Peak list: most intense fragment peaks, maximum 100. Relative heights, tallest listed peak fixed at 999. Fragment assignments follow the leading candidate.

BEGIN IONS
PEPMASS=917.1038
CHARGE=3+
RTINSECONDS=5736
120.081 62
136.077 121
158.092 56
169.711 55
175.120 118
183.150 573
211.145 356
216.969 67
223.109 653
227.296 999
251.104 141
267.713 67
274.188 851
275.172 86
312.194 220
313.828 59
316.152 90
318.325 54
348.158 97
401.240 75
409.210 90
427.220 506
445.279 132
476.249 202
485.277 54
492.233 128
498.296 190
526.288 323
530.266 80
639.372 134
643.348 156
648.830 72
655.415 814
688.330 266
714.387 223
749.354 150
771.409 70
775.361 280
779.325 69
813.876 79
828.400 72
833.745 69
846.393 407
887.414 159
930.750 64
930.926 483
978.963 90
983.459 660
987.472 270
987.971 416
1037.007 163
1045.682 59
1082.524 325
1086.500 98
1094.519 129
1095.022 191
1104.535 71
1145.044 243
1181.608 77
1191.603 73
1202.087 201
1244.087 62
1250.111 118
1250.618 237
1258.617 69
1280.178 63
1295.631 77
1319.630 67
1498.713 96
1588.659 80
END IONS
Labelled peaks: [(120.081, "F immonium"), (136.077, "Y immonium"), (158.092, "y(1)-NH3"), (175.120, "y(1)"), (183.150, "internal PL-CO"), (211.145, "internal PL"), (223.109, "a(2)"), (251.104, "b(2)"), (274.188, "y(2)"), (312.194, "internal PLT"), (316.152, "internal TDV"), (348.158, "b(3)"), (427.220, "internal PLTD"), (476.249, "y(4)"), (492.233, "y(9) 2+"), (526.288, "internal PLTDV"), (639.372, "internal PLTDVI"), (688.330, "y(6)"), (749.354, "y(14) 2+"), (775.361, "y(7)"), (813.876, "y(15) 2+"), (833.745, "y(23) 3+"), (846.393, "y(8)"), (887.414, "y(16) 2+"), (930.926, "y(17) 2+"), (983.459, "y(9)"), (987.472, "y(18) 2+"), (987.971, "b(18) 2+"), (1037.007, "y(19) 2+"), (1082.524, "y(10)"), (1094.519, "y(20) 2+"), (1095.022, "y(20) 2+ iso1"), (1145.044, "y(21) 2+"), (1250.111, "y(23) 2+"), (1250.618, "y(23) 2+ iso1"), (1295.631, "y(12)")]
Best match: SYPLTDVISFESN(+0.98)NVVHASPDSDVR [0.70]; or SYPLTDVISFESNN(+0.98)VVHASPDSDVR [0.25]

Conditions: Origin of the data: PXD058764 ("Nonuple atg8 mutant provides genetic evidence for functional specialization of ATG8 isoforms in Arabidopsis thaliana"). The sample was prepared from Arabidopsis thaliana. Sample conditions: strain: Col-0; material: seedlings, 7-day-old; extract: streptavidin pull-down of biotinylated proteins, on-bead trypsin digest. The peptides come from proteins digested with trypsin. The fragmentation method was HCD, and the measurements were made on Orbitrap Exploris 480.